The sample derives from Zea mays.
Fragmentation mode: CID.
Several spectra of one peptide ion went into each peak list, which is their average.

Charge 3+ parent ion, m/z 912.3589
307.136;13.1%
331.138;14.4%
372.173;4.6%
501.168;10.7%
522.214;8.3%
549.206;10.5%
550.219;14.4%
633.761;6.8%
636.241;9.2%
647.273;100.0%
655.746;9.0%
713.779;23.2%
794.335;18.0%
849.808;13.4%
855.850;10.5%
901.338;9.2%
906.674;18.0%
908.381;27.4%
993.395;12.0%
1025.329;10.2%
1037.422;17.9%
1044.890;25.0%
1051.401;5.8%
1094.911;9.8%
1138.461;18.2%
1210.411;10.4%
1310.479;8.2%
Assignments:
307.136 y(2)
550.219 y(5)
647.273 y(6)
794.335 y(7)
908.381 y(8)
1037.422 y(9)
1138.461 y(10)
633.761 y(11)^2
713.779 y(12)^2
855.850 y(15)^2
331.138 b(3)
549.206 b(5)
636.241 b(6)
1025.329 b(9)
1210.411 b(11)
906.674 precursor-17^3
501.168 int PGGEC[Carbamidomethyl]
Putative IDs:
- GLC[Carbamidomethyl]MSSNN[Deamidated]C[Carbamidomethyl]ANVC[Carbamidomethyl]QTENFPGGEC[Carbamidomethyl]K | low
- GLC[Carbamidomethyl]MSSN[Deamidated]NC[Carbamidomethyl]ANVC[Carbamidomethyl]QTENFPGGEC[Carbamidomethyl]K | very low
- GLC[Carbamidomethyl]MSSNNC[Carbamidomethyl]AN[Deamidated]VC[Carbamidomethyl]QTENFPGGEC[Carbamidomethyl]K | very low